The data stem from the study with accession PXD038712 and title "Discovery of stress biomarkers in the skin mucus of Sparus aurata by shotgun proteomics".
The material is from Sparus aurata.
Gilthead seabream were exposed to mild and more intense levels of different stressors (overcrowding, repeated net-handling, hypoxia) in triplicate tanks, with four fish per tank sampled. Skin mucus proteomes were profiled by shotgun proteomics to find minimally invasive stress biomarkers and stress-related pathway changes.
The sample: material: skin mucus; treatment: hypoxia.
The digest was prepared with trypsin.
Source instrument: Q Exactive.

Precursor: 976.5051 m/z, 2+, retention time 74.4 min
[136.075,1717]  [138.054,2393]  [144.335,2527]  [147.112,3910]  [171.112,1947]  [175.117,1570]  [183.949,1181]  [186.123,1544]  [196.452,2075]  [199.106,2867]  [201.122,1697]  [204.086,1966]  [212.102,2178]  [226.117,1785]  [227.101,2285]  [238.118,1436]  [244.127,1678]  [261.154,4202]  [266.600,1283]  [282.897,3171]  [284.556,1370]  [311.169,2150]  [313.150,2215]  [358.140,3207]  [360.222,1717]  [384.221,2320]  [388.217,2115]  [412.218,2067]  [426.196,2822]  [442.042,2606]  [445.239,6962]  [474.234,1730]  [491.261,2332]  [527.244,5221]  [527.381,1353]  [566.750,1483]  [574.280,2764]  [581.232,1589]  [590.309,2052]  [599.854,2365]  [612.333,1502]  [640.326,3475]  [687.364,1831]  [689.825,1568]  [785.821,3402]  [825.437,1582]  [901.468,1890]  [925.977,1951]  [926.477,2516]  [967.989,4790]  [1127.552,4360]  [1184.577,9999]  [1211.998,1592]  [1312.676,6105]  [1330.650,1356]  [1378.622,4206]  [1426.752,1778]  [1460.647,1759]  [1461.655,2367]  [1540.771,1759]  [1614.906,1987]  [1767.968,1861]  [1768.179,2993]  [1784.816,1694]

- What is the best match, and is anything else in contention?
  TPNVDIKGPEVDIEGPSGK - 0.99

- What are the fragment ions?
  y1 at 147.11, a2 at 171.11, y2-H2O at 186.12, b2 at 199.11, int(PN) at 212.10, int(PE) at 227.10, int(PNV) at 311.17, b3 at 313.15, a4 at 384.22, y4 at 388.22, b4 at 412.22, int(PNVD) at 426.20, y5 at 445.24, b5 at 527.24, y6 at 574.28, a6 at 612.33, b6 at 640.33, y7 at 687.36, b8 at 825.44, y9 at 901.47, y18²⁺ at 925.98, y18²⁺ 13C at 926.48, p-NH3²⁺ at 967.99, y11 at 1127.55, y12 at 1184.58, y13 at 1312.68, y15 at 1540.77